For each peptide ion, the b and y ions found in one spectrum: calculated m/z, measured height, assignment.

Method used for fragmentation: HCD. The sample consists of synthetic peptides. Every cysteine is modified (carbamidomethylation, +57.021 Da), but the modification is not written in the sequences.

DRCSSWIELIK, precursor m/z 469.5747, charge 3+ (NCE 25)
147.113 Th, 17.0 "y1"
260.197 Th, 13.0 "y2"
272.135 Th, 3.0 "b2"
303.619 Th, 3.0 "b5²⁺"
308.207 Th, 16.0 "y5²⁺"
373.281 Th, 18.0 "y3"
396.658 Th, 12.0 "b6²⁺"
401.247 Th, 11.0 "y6²⁺"
432.166 Th, 8.0 "b3"
453.200 Th, 2.0 "b7²⁺"
502.324 Th, 78.0 "y4"
517.722 Th, 3.0 "b8²⁺"
519.198 Th, 22.0 "b4"
568.294 Th, 2.0 "y9²⁺"
606.230 Th, 75.0 "b5"
615.408 Th, 100.0 "y5"
792.309 Th, 55.0 "b6"
801.487 Th, 44.0 "y6"
888.519 Th, 4.0 "y7"
905.393 Th, 5.0 "b7"
1034.436 Th, 4.0 "b8"
1147.520 Th, 2.0 "b9"

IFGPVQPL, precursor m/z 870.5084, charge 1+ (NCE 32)
132.102 Th, 46.3 "y1"
229.155 Th, 61.0 "y2"
261.160 Th, 16.8 "b2"
318.181 Th, 28.4 "b3"
357.213 Th, 33.7 "y3"
514.302 Th, 54.7 "b5"
553.334 Th, 30.5 "y5"
610.356 Th, 40.0 "y6"
642.361 Th, 100.0 "b6"
739.414 Th, 10.5 "b7"

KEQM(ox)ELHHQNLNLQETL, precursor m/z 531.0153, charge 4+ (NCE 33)
132.102 Th, 80.0 "y1"
233.150 Th, 43.0 "y2"
258.145 Th, 2.0 "b2"
386.203 Th, 2.0 "b3"
393.185 Th, 3.0 "b9³⁺"
431.200 Th, 21.0 "b10³⁺"
468.894 Th, 11.0 "b11³⁺"
490.251 Th, 2.0 "y4"
506.909 Th, 49.0 "b12³⁺"
525.245 Th, 9.0 "b8²⁺"
530.274 Th, 7.0 "y13³⁺"
544.603 Th, 24.0 "b13³⁺"
587.290 Th, 2.0 "b14³⁺"
589.275 Th, 13.0 "b9²⁺"
605.315 Th, 1.0 "y10²⁺"
630.304 Th, 5.0 "b15³⁺"
646.296 Th, 42.0 "b10²⁺"
662.281 Th, 4.0 "b5"
702.838 Th, 26.0 "b11²⁺"
759.860 Th, 100.0 "b12²⁺"
775.365 Th, 4.0 "b6"
794.908 Th, 1.0 "y13²⁺"
816.402 Th, 32.0 "b13²⁺"
880.431 Th, 11.0 "b14²⁺"
912.424 Th, 6.0 "b7"
944.952 Th, 2.0 "b15²⁺"
1049.483 Th, 2.0 "b8"

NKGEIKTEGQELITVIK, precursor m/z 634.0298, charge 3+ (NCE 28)
147.113 Th, 22.0 "y1"
243.145 Th, 17.0 "b2"
260.197 Th, 19.0 "y2"
300.167 Th, 4.0 "b3"
359.265 Th, 4.0 "y3"
386.222 Th, 2.0 "b7²⁺"
429.209 Th, 7.0 "b4"
450.743 Th, 6.0 "b8²⁺"
460.313 Th, 13.0 "y4"
479.254 Th, 2.0 "b9²⁺"
542.293 Th, 11.0 "b5"
543.283 Th, 5.0 "b10²⁺"
573.397 Th, 11.0 "y5"
607.804 Th, 8.0 "b11²⁺"
615.851 Th, 4.0 "y11²⁺"
664.346 Th, 11.0 "b12²⁺"
670.388 Th, 5.0 "b6"
679.898 Th, 12.0 "y12²⁺"
686.481 Th, 13.0 "y6"
720.888 Th, 6.0 "b13²⁺"
736.440 Th, 13.0 "y13²⁺"
771.412 Th, 8.0 "b14²⁺"
800.961 Th, 5.0 "y14²⁺"
815.524 Th, 13.0 "y7"
820.946 Th, 11.0 "b15²⁺"
829.472 Th, 100.0 "y15²⁺"
877.488 Th, 3.0 "b16²⁺"
900.479 Th, 2.0 "b8"
943.582 Th, 2.0 "y8"
957.500 Th, 1.0 "b9"
1000.604 Th, 11.0 "y9"
1129.646 Th, 5.0 "y10"
1230.694 Th, 8.0 "y11"

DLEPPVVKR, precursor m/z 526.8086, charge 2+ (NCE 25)
175.119 Th, 2.0 "y1"
229.118 Th, 28.0 "b2"
299.705 Th, 3.0 "y5²⁺"
348.232 Th, 100.0 "y6²⁺"
358.161 Th, 12.0 "b3"
402.282 Th, 1.0 "y3"
412.753 Th, 7.0 "y7²⁺"
469.295 Th, 3.0 "y8²⁺"
598.404 Th, 10.0 "y5"
695.456 Th, 77.0 "y6"
824.499 Th, 12.0 "y7"

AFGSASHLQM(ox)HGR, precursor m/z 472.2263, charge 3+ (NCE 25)
219.113 Th, 10.0 "b2"
276.134 Th, 1.0 "b3"
447.722 Th, 2.0 "y7²⁺"
450.222 Th, 3.0 "b9²⁺"
491.238 Th, 3.0 "y8²⁺"
526.756 Th, 4.0 "y9²⁺"
570.272 Th, 7.0 "y10²⁺"
598.783 Th, 100.0 "y11²⁺"
644.293 Th, 2.0 "y5"
672.317 Th, 9.0 "y12²⁺"

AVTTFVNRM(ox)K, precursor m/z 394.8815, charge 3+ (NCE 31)
147.113 Th, 21.0 "y1"
171.113 Th, 60.0 "b2"
272.160 Th, 4.0 "b3"
282.650 Th, 2.0 "y4²⁺"
294.148 Th, 6.0 "y2"
405.718 Th, 87.0 "y6²⁺"
450.249 Th, 10.0 "y3"
456.242 Th, 64.0 "y7²⁺"
506.766 Th, 100.0 "y8²⁺"
556.300 Th, 7.0 "y9²⁺"
564.292 Th, 69.0 "y4"
663.361 Th, 73.0 "y5"
810.429 Th, 74.0 "y6"
911.477 Th, 12.0 "y7"
1012.524 Th, 2.0 "y8"

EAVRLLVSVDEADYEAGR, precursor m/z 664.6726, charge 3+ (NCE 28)
175.119 Th, 7.0 "y1"
201.087 Th, 7.0 "b2"
232.140 Th, 11.0 "y2"
298.145 Th, 3.0 "y5²⁺"
303.178 Th, 29.0 "y3"
341.716 Th, 3.0 "b6²⁺"
391.250 Th, 3.0 "b7²⁺"
432.220 Th, 36.0 "y4"
434.766 Th, 6.0 "b8²⁺"
456.257 Th, 4.0 "b4"
541.814 Th, 7.0 "b10²⁺"
569.341 Th, 7.0 "b5"
595.283 Th, 67.0 "y5"
606.335 Th, 4.0 "b11²⁺"
682.425 Th, 31.0 "b6"
710.310 Th, 100.0 "y6"
781.348 Th, 83.0 "y7"
781.493 Th, 63.0 "b7"
846.931 Th, 2.0 "y15²⁺"
868.525 Th, 42.0 "b8"
896.465 Th, 7.0 "y16²⁺"
910.390 Th, 33.0 "y8"
967.594 Th, 33.0 "b9"
1025.417 Th, 78.0 "y9"
1082.620 Th, 28.0 "b10"
1124.485 Th, 8.0 "y10"
1397.727 Th, 5.0 "b13"

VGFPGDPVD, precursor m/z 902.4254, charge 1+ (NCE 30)
304.166 Th, 6.0 "b3"
330.166 Th, 54.0 "y3"
445.193 Th, 7.0 "y4"
458.240 Th, 4.0 "b5"
573.267 Th, 18.0 "b6"
599.267 Th, 100.0 "y6"
746.336 Th, 9.0 "y7"
769.388 Th, 5.0 "b8"